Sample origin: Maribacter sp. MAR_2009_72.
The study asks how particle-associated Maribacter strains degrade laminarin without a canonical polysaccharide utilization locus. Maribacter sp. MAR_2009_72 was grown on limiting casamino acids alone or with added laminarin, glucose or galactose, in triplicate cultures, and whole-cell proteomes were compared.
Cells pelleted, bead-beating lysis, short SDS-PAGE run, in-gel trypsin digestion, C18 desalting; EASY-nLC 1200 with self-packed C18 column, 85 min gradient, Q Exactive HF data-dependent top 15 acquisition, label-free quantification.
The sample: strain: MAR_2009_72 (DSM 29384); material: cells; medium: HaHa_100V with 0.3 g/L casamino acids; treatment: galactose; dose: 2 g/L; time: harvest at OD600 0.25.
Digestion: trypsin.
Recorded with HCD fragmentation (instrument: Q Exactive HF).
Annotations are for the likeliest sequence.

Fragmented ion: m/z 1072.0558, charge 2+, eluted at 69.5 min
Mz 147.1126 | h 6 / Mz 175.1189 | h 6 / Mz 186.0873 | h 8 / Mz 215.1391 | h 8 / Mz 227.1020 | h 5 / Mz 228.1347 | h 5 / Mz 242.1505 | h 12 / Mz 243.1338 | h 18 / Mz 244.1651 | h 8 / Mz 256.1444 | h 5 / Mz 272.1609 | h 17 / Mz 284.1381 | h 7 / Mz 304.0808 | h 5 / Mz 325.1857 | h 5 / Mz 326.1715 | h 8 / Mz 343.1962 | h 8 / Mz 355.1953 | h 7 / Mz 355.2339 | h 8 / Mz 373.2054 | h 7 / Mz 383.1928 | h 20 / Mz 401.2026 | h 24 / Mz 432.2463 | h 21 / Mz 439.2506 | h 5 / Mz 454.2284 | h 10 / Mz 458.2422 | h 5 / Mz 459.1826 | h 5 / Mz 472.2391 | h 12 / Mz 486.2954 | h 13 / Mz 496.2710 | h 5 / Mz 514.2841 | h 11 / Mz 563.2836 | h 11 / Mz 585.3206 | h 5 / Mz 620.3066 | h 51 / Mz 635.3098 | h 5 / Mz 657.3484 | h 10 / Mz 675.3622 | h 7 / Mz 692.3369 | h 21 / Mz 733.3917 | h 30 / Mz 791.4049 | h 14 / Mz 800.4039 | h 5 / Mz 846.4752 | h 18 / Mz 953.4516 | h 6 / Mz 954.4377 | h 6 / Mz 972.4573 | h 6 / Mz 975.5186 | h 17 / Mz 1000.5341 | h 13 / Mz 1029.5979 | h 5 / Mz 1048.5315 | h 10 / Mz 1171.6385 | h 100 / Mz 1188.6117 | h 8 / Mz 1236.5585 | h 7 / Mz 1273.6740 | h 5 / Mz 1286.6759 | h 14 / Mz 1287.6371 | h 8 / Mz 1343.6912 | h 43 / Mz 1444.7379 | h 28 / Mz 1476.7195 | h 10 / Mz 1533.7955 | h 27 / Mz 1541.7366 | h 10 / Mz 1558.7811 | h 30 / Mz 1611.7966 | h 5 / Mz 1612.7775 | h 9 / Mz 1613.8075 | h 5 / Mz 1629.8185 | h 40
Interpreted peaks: no assignments
Candidate sequences: unknown